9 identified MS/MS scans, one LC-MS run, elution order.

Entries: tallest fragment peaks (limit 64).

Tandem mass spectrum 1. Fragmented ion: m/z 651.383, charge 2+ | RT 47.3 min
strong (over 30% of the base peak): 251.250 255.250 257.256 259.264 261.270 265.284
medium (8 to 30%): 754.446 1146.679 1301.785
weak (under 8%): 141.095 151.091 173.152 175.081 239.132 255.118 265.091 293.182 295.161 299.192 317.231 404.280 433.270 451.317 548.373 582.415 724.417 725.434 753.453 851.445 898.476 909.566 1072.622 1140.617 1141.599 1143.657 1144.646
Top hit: [+304.2071]-VSSSGEK[+304.2071]
Posterior probability: 90%
Other possibilities: -
Molecular formula: C43[13C]14H98N10[15N]4O19
Matched intensity: 2%
Measured neutral mass: 1300.751 Da
Residues whose order the peaks leave open: S4-E6
Fragment ions: y4+ 724.42, y1+ 451.32, y6+ 898.48, b6+ 851.45, b1+ 404.28

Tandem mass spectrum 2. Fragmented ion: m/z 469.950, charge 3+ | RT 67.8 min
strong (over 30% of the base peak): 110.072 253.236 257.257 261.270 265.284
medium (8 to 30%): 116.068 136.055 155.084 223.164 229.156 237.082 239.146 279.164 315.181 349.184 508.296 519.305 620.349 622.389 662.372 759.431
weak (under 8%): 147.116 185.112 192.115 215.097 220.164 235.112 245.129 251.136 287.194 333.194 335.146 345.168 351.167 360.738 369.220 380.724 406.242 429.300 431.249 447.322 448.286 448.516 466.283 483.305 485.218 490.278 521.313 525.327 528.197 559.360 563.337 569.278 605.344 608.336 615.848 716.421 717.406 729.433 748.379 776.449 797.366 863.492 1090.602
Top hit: [+304.2071]-VDIPGPPPRR
Posterior probability: 90%
Other possibilities: -
Molecular formula: C57[13C]7H107N17[15N]2O16
Matched intensity: 11%
Measured neutral mass: 1406.828 Da
Residues whose order the peaks leave open: V1-D2, P7-R10
Fragment ions: b2+ 519.31, y4-NH3+ 508.30, y5+ 622.39, y6-NH3+ 662.37, y7-NH3+ 759.43, y7+ 776.45, y5-NH3+ 605.34, y4+ 525.33, b4+ 729.43

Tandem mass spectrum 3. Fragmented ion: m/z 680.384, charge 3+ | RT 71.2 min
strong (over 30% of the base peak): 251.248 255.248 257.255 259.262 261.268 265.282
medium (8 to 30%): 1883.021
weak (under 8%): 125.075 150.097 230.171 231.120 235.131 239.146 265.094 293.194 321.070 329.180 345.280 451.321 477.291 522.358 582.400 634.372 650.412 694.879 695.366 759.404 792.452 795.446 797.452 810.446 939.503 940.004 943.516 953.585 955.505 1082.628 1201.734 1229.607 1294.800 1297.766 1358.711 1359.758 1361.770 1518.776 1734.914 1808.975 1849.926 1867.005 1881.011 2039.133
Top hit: [+304.2071]-K[+304.2071]TDEFC[+57.0215]QAK[+304.2071]
Posterior probability: 90%
Other possibilities: -
Molecular formula: C71[13C]21H150N16[15N]6O26S
Matched intensity: 4%
Measured neutral mass: 2038.130 Da
Residues whose order the peaks leave open: K1-D3
Fragment ions: precursor+ 2039.13, y4+ 810.45, y3+ 650.41, b3++ 477.29, y1+ 451.32, y2+ 522.36, b6++ 695.37, b4+ 1082.63, b7++ 759.40, b3+ 953.59

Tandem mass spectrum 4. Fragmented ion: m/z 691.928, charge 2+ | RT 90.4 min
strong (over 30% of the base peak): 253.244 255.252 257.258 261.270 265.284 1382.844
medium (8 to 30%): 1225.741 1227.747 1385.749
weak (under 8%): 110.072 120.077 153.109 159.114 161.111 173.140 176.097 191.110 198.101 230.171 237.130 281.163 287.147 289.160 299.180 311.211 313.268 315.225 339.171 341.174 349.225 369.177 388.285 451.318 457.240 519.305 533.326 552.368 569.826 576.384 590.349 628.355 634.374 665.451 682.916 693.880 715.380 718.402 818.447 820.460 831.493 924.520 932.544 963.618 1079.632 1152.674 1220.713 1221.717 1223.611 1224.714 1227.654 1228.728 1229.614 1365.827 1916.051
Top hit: [+304.2071]-DLGQLTK[+304.2071]
Posterior probability: 90%
Other possibilities: -
Molecular formula: C49[13C]14H109N11[15N]4O18
Matched intensity: 14%
Measured neutral mass: 1381.841 Da
Residues whose order the peaks leave open: none
Fragment ions: precursor+ 1382.84, y1+ 451.32, y3+ 665.45, b2+ 533.33, b6+ 932.54, b3+ 590.35, y6+ 963.62, b5+ 831.49, y2+ 552.37, b4+ 718.40, precursor-H2O++ 682.92

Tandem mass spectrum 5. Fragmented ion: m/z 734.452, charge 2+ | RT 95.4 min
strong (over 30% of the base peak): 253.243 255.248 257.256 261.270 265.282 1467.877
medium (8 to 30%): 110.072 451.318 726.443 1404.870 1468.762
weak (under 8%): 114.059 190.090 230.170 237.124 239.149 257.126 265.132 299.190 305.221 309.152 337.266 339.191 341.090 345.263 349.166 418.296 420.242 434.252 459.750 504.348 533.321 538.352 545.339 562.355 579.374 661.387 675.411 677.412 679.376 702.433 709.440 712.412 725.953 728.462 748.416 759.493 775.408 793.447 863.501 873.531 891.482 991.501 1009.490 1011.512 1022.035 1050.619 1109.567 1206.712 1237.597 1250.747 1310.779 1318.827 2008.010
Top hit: [+304.2071]-LLEVNGSK[+304.2071]
Posterior probability: 90%
Other possibilities: -
Molecular formula: C53[13C]14H116N12[15N]4O19
Matched intensity: 3%
Measured neutral mass: 1466.889 Da
Residues whose order the peaks leave open: L2-V4
Fragment ions: y1+ 451.32, b5+ 873.53, b1+ 418.30, precursor-NH3++ 725.95, b4+ 759.49, y7+ 1050.62, y2+ 538.35
Looks chimeric with: [+304.2071]-DIQSC[+57.0215]TVEVHFQK[+304.2071], 3+, precursor 733.73. Ions: b2+ 533.32, y2+ 579.37, b3+ 661.39, y3+ 726.44, b4+ 748.42, y4+ 863.50, b6+ 1009.49, b8+ 1237.60

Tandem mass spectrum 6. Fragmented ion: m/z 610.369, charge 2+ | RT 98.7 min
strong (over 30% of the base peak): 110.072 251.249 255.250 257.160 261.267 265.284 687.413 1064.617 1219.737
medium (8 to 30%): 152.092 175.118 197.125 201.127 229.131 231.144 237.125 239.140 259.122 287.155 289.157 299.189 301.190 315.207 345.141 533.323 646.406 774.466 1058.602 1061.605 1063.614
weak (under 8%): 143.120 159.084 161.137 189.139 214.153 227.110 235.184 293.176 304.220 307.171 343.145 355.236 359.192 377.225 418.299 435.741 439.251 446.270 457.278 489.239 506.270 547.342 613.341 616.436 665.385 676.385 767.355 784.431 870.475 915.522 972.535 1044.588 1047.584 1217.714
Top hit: [+304.2071]-LDIQLASR
Posterior probability: 90%
Other possibilities: -
Molecular formula: C47[13C]7H95N13[15N]2O16
Matched intensity: 9%
Measured neutral mass: 1218.723 Da
Residues whose order the peaks leave open: L5-S7
Fragment ions: y6+ 687.41, y1+ 175.12, b2+ 533.32, b4+ 774.47, b3+ 646.41, b1+ 418.30, y7-H2O+ 784.43, y4+ 446.27

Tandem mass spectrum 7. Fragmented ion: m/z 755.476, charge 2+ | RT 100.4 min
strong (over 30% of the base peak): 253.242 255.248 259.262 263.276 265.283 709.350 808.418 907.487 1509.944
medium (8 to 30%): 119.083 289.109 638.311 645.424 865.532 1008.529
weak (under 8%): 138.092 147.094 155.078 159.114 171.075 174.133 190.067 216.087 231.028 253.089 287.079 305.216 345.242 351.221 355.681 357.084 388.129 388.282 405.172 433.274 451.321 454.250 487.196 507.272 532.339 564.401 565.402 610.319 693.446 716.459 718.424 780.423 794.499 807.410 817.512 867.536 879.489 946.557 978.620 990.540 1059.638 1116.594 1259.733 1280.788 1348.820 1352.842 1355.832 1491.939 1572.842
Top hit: [+304.2071]-GAVIATELK[+304.2071]
Posterior probability: 90%
Other possibilities: -
Molecular formula: C56[13C]14H122N12[15N]4O19
Matched intensity: 18%
Measured neutral mass: 1508.937 Da
Residues whose order the peaks leave open: G1-A2
Fragment ions: precursor+ 1509.94, b4+ 645.42, y5+ 865.53, b5+ 716.46, b3+ 532.34, y4+ 794.50, y6+ 978.62, y1+ 451.32, b2+ 433.27, b8+ 1059.64, b6+ 817.51, y3+ 693.45, b7+ 946.56, tag ion 305.22, y2+ 564.40

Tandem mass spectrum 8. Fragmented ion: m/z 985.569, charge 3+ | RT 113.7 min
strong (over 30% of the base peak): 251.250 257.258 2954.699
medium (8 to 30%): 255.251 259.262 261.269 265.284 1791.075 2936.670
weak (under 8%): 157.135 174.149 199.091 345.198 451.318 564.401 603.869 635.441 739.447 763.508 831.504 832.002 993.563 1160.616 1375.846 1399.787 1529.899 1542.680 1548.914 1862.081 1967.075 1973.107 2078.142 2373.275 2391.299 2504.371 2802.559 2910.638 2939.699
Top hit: [+304.2071]-TVK[+304.2071]GPDGLTALEATDNQAIK[+304.2071]
Posterior probability: 90%
Other possibilities: -
Molecular formula: C111[13C]21H223N27[15N]6O41
Matched intensity: 42%
Measured neutral mass: 2953.685 Da
Residues whose order the peaks leave open: T1-D6, G7-T9, T14-D15
Fragment ions: precursor+ 2954.70, b12+ 1791.08, b11++ M+1 832.00, y3+ 635.44, b6++ 603.87, b19+ 2504.37, b13+ 1862.08, b10+ 1548.91, b18+ 2391.30, y1+ 451.32, b15+ 2078.14, b11++ 831.50, y4+ 763.51, y2+ 564.40, b17++ 1160.62, b18-H2O+ 2373.28, b9++ 739.45

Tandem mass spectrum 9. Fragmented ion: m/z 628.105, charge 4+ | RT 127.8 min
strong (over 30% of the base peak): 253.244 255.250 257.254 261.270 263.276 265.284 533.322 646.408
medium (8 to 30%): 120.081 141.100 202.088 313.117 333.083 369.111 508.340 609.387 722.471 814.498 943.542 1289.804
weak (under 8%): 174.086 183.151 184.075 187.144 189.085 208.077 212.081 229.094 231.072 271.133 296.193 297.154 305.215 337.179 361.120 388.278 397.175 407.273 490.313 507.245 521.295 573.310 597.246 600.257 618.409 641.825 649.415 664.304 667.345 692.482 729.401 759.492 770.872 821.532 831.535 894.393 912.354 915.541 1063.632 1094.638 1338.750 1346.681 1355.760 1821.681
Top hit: [+304.2071]-IDLPAENSNSETIVITGK[+304.2071]
Posterior probability: 90%
Other possibilities: -
Molecular formula: C97[13C]14H187N23[15N]4O37
Matched intensity: 21%
Measured neutral mass: 2508.391 Da
Residues whose order the peaks leave open: I1-D2, P4-A5, N7-I13, G17-K18
Fragment ions: b3+ 646.41, b2+ 533.32, y3+ 609.39, y2+ 508.34, y4+ 722.47, b5+ 814.50, b6+ 943.54, a3+ 618.41, y5+ 821.53, tag ion 305.22, y3-H2O++ 296.19, a6+ 915.54

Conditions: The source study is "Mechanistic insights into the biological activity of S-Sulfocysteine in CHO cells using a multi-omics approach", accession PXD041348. Sampled organism(s): Cricetulus griseus. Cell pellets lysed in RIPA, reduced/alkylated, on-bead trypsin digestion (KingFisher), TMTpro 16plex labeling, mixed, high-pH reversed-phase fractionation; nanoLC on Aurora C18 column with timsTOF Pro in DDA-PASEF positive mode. Experimental condition: run type: fraction series; strain: CHO-K1 GS; material: cells; extract: tryptic peptides, high pH reversed-phase fraction; fraction: fraction 3. Cleavage enzyme: trypsin. The experiment used timsTOF Pro as its mass spectrometer.